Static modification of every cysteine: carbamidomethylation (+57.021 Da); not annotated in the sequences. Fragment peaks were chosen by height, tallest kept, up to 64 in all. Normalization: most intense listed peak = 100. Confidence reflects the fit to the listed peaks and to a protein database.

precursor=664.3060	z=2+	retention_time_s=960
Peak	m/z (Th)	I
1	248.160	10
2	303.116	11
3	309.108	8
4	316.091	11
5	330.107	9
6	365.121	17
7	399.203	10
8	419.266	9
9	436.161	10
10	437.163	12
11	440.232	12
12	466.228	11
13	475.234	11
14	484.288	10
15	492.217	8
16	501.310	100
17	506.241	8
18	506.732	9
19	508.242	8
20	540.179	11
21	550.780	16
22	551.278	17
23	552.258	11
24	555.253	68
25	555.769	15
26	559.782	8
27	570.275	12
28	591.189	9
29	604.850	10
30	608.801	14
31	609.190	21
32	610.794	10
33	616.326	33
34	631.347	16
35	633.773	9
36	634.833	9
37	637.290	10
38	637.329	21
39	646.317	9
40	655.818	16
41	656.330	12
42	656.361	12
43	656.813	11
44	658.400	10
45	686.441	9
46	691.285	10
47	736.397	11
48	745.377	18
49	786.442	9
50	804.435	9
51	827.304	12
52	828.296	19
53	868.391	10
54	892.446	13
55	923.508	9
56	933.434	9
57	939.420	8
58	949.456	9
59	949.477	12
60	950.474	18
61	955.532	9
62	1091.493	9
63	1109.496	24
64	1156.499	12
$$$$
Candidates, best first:
* AFCGFEDPRTK | 99%
Mods: only the fixed ones; Formula: C58H86N16O18S; Monoisotopic mass: 1326.6027 Da; Precursor mass error: -3.9 ppm; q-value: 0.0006; Species: Homo sapiens; Measured neutral mass: 1326.597 Da; Residues whose order the peaks leave open: A1-F2, E6-D7, P8-R9, T10-K11
What each peak is: 248.160 = y2, 501.310 = y4, 745.377 = y6, 892.446 = y7, 949.477 = y8, 475.234 = y8++, 1109.496 = y9, 555.253 = y9++, 436.161 = b4, 827.304 = b7, 484.288 = y4-NH3, 466.228 = y8-H2O++, 1091.493 = y9-H2O

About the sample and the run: The sample was sourced from Homo sapiens. Recorded for this sample: strain: HIEC-6; treatment: control IgG pull-down; extract: immunoprecipitation. Proteolysis: trypsin. Spectra from Bruker Daltonics timsTOF series.